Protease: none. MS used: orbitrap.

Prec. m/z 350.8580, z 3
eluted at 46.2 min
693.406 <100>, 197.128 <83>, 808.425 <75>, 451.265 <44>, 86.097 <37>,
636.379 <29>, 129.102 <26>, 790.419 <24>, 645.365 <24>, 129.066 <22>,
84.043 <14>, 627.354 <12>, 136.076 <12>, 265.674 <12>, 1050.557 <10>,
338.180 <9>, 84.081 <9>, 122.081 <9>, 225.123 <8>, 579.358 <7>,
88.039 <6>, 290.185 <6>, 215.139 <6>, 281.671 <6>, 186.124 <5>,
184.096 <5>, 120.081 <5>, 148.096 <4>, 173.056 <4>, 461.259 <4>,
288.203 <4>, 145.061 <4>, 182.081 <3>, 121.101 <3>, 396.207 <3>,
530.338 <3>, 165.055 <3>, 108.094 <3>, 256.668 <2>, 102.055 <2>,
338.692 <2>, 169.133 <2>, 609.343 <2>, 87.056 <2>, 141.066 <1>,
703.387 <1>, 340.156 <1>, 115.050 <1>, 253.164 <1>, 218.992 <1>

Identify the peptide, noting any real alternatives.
{"EIDGGKLRY": "99%"}

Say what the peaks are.
182.08 -> y1 +Y, 338.18 -> y2 +R, 451.27 -> y3 +L, 579.36 -> y4 +K, 290.19 -> y4²⁺, 636.38 -> y5 +G, 693.41 -> y6 +G, 808.43 -> y7 +D, 461.26 -> y8²⁺ +I, 281.67 -> y4-NH3²⁺, 338.69 -> y6-NH3²⁺, 790.42 -> y7-H2O, 396.21 -> y7-NH3²⁺, 225.12 -> b2-H2O, 102.06 -> a1, 215.14 -> a2, 1050.56 -> precursor, 87.06 -> int(GG-CO), 115.05 -> int(GG), 145.06 -> int(DG-CO), 173.06 -> int(DG), 186.12 -> int(GK), 84.04 -> imm(E-H2O), 84.08 -> imm(K-NH3), 86.10 -> imm(L/I), 88.04 -> imm(D), 136.08 -> imm(Y)